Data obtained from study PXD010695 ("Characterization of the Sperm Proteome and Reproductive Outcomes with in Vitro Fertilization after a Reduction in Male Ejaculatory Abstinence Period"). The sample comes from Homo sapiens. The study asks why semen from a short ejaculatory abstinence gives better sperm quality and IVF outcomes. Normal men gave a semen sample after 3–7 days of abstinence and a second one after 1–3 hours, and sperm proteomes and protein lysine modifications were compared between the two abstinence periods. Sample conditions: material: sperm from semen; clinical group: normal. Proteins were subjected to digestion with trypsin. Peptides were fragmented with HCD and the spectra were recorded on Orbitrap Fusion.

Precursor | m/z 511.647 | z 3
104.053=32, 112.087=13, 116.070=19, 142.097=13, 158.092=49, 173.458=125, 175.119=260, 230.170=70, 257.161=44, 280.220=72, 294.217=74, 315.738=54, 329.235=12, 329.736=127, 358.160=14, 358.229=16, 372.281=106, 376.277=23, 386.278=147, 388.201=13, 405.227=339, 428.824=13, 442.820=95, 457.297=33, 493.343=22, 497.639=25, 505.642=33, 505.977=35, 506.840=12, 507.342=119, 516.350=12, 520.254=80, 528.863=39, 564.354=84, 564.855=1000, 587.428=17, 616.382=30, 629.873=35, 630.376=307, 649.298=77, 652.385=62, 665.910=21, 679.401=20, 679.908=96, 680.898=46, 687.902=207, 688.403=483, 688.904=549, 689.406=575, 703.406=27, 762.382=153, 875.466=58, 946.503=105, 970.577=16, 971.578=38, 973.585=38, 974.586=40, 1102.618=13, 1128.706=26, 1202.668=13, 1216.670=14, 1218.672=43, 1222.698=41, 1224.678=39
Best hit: [TMT6plex]-K[TMT6plex]AILEDMVR (99%)
Modified residues: a TMT 6/10/11-plex tag on the N-terminus and a TMT 6/10/11-plex tag on K1
Monoisotopic mass: 1531.9162 Da
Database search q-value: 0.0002
Peak assignments: 104.053 -> imm(M), 112.087 -> imm(R-NH3), 158.092 -> y1-NH3, 175.119 -> y1, 230.170 -> tag ion, 257.161 -> y2-NH3, 294.217 -> b1²⁺, 329.736 -> b2²⁺, 358.160 -> LED internal, 386.278 -> b3²⁺, 388.201 -> y3-NH3, 405.227 -> y3, 442.820 -> b4²⁺, 505.642 -> p-H2O³⁺, 505.977 -> p-H2O³⁺+i, 507.342 -> b5²⁺, 520.254 -> y4, 564.855 -> b6²⁺, 587.428 -> b1, 630.376 -> b7²⁺, 649.298 -> y5, 679.908 -> b8²⁺, 762.382 -> y6, 875.466 -> y7, 946.503 -> y8, 1128.706 -> b6